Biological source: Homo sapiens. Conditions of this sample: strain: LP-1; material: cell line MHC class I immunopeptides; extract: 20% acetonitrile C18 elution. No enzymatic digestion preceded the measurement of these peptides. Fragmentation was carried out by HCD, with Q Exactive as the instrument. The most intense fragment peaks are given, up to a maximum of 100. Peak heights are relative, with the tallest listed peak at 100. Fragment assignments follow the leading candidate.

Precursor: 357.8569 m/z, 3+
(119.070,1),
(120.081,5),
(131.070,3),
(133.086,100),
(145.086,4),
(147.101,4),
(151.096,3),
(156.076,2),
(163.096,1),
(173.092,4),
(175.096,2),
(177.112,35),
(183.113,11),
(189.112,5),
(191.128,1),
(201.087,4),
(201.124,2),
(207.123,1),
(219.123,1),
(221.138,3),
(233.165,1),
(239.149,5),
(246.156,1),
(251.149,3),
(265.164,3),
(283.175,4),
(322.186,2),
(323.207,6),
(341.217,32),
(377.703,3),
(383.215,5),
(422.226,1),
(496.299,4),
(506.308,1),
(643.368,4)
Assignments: 120.081 is imm F; 156.076 is y1; 201.124 is a2; 322.186 is y5^2; 377.703 is y6-H2O^2; 383.215 is y3; 422.226 is y7^2; 496.299 is y4; 643.368 is y5
Proposed peptides:
1. EVAEFLARH - high
PTMs: none | Formula: C48H74N14O14 | Theoretical neutral mass: 1070.5509 Da | Precursor error: -1.9 ppm | Bonds covered: 5 of 8 | Order taken from the database: E1-V2, A3-E4, A7-R8